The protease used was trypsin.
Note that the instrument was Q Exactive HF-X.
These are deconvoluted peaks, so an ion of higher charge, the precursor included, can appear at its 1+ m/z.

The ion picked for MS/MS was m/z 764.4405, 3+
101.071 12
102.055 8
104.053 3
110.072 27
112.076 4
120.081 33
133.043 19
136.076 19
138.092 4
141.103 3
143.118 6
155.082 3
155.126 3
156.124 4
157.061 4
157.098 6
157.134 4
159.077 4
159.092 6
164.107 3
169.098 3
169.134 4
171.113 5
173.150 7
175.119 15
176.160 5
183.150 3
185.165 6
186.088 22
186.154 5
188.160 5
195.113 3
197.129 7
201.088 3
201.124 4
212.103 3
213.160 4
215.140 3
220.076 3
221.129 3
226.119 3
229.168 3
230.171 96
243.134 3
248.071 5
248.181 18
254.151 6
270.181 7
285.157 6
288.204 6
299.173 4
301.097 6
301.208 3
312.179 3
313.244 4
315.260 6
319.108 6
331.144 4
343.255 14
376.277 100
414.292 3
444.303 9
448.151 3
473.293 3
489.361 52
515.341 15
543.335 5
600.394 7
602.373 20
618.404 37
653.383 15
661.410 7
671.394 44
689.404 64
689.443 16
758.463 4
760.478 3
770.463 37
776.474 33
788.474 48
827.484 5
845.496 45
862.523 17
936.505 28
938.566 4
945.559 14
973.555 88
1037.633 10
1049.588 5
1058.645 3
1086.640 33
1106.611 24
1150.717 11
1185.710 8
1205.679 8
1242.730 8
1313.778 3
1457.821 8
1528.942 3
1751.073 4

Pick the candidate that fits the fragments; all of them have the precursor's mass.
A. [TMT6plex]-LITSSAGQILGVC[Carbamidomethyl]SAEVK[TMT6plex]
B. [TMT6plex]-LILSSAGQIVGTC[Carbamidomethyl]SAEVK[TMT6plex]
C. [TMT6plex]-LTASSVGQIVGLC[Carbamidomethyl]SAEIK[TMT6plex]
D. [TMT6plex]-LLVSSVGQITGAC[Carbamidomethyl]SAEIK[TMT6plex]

The answer is [TMT6plex]-LTASSVGQIVGLC[Carbamidomethyl]SAEIK[TMT6plex], option C. Number of matched b and y ions: 2 for A, 2 for B, 20 for C and 7 for D.

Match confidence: 0.99
Explained peaks:
376.277 → y1 +K[TMT6plex]
489.361 → y2 +I
618.404 → y3 +E
689.443 → y4 +A
776.474 → y5 +S
936.505 → y6 +C[Carbamidomethyl]
1049.588 → y7 +L
1106.611 → y8 +G
1205.679 → y9 +V
343.255 → b1 +[TMT6plex]-L
444.303 → b2 +T
515.341 → b3 +A
602.373 → b4 +S
689.404 → b5 +S
788.474 → b6 +V
845.496 → b7 +G
973.555 → b8 +Q
1086.640 → b9 +I
1185.710 → b10 +V
1242.730 → b11 +G
600.394 → y3-H2O
758.463 → y5-H2O
671.394 → b5-H2O
770.463 → b6-H2O
827.484 → b7-H2O
315.260 → a1
661.410 → a5
760.478 → a6
945.559 → a8
1058.645 → a9
143.118 → int GL-CO
157.098 → int VG
159.077 → int AS
171.113 → int GL
185.165 → int IV-CO
186.088 → int GQ
201.088 → int AE
213.160 → int IV
215.140 → int EI-CO
220.076 → int C[Carbamidomethyl]S-CO
243.134 → int EI
248.071 → int C[Carbamidomethyl]S
270.181 → int IVG
285.157 → int VGQ
299.173 → int GQI
301.097 → int C[Carbamidomethyl]SA-H2O
319.108 → int C[Carbamidomethyl]SA
331.144 → int GLC[Carbamidomethyl]
448.151 → int C[Carbamidomethyl]SAE
101.071 → immonium Q
102.055 → immonium E
133.043 → immonium C(cam)
230.171 → cleaved tag